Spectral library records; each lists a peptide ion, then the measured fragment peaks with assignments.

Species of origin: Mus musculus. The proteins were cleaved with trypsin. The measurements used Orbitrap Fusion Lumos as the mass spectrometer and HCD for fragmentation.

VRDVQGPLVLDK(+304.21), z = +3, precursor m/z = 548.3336
136.076, 0.08
178.259, 0.22
185.165, 0.07
218.060, 0.11
230.170, 0.24
305.215, 0.24 "whole tag"
323.225, 0.35
328.181, 0.08 "b6++"
346.118, 0.29
346.189, 0.07
348.257, 0.09
363.097, 0.15
365.227, 0.39
376.705, 0.17 "b7++"
381.213, 0.64
388.288, 0.24
409.723, 0.22
419.251, 0.09
425.239, 0.08
425.712, 0.09
426.213, 0.54
451.320, 0.76 "y1"
520.405, 0.07
539.207, 0.15
539.707, 0.98
566.347, 1.00 "y2"
591.308, 0.12
598.333, 0.12 "b5"
604.292, 0.08
655.353, 0.70 "b6"
679.432, 0.55 "y3"
694.294, 0.10
778.501, 0.13 "y4"
837.495, 0.43 "a8"
865.489, 0.75 "b8"
903.270, 0.13
918.272, 0.07
921.282, 0.32
936.563, 0.38 "a9"
964.558, 0.31 "b9"
Probability correct: 0.99

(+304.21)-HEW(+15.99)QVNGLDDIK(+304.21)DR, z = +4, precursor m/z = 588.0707
101.071, 0.13 "imm(Q)"
102.055, 0.12 "imm(E)"
110.071, 0.16 "imm(H)"
120.081, 0.13
175.087, 0.69
175.119, 0.33 "y1"
178.254, 0.18
178.264, 0.65
210.025, 0.32
230.171, 0.21
249.988, 0.16
286.162, 0.19 "b2++"
305.214, 0.31 "whole tag"
323.225, 0.42
348.258, 0.16
365.228, 0.20
373.202, 0.13
381.213, 0.42
387.199, 0.77 "b3++"
390.303, 0.14
395.712, 0.43
409.724, 0.19
414.278, 0.21 "a1"
418.269, 0.24 "y4++"
426.214, 0.55
437.231, 0.22
442.273, 0.54 "b1"
451.228, 0.52 "b4++"
451.319, 0.28
475.784, 0.23 "y5++"
531.384, 0.13
543.323, 0.12 "a2"
571.317, 0.89 "b2"
618.349, 0.30 "y8++"
666.860, 0.13 "y9-NH3++"
675.371, 1.00 "y9++"
724.906, 0.50 "y10++"
773.390, 0.23 "b3"
788.935, 0.15 "y11++"
890.470, 0.12
Probability correct: 0.90

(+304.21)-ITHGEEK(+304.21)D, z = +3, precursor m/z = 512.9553
110.071, 0.34 "imm(H)"
136.076, 1.00
175.119, 0.15
202.086, 0.07
245.125, 0.05
259.093, 0.07
262.151, 0.12
265.118, 0.69
266.159, 0.07
289.162, 0.06
293.113, 0.24
305.215, 0.11 "whole tag"
314.709, 0.11
328.706, 0.14 "b3++"
357.217, 0.14 "b4++"
375.235, 0.19
388.288, 0.08
407.741, 0.07
418.299, 0.16 "b1"
421.738, 0.12 "b5++"
474.304, 0.26
475.313, 0.06
486.260, 0.10 "b6++"
495.318, 0.12
501.336, 0.10 "b2-H2O"
519.346, 0.37 "b2"
566.347, 0.13 "y2"
603.347, 0.30
605.305, 0.08
688.861, 0.06
690.365, 0.08
690.866, 0.09
695.390, 0.10 "y3"
714.378, 0.13
732.389, 0.93
843.422, 0.13
861.432, 0.36
869.424, 0.10
870.424, 0.11
881.454, 0.22 "y5"
Probability correct: 0.99

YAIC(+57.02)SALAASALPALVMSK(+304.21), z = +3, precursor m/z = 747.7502
110.071, 0.11
120.081, 0.23
136.076, 0.10 "imm(Y)"
141.102, 0.14 "int. PA-CO"
169.097, 0.57 "int. PA"
178.258, 0.53
211.144, 0.08 "int. LP"
212.103, 0.10
230.171, 0.22
235.108, 0.12 "b2"
282.182, 0.37 "int. ALP"
293.211, 0.13
305.215, 0.16 "whole tag"
323.225, 0.17
353.254, 0.11
381.250, 0.12 "int. PALV"
388.288, 0.10
425.709, 0.13
451.320, 0.63 "y1"
495.739, 0.19
531.259, 0.16
538.353, 0.97 "y2"
596.805, 0.09
666.291, 0.10 "b6"
669.393, 1.00 "y3"
768.462, 0.52 "y4"
779.376, 0.15 "b7"
789.480, 0.10
850.413, 0.17 "b8"
881.548, 0.13 "y5"
902.562, 0.09
921.456, 0.15 "b9"
972.450, 0.17
990.472, 0.22 "b10-H2O"
1049.637, 0.27 "y7"
1061.509, 0.19 "b11-H2O"
1079.516, 0.11 "b11"
1192.609, 0.10 "b12"
1336.727, 0.08
1337.732, 0.16
Probability correct: 0.99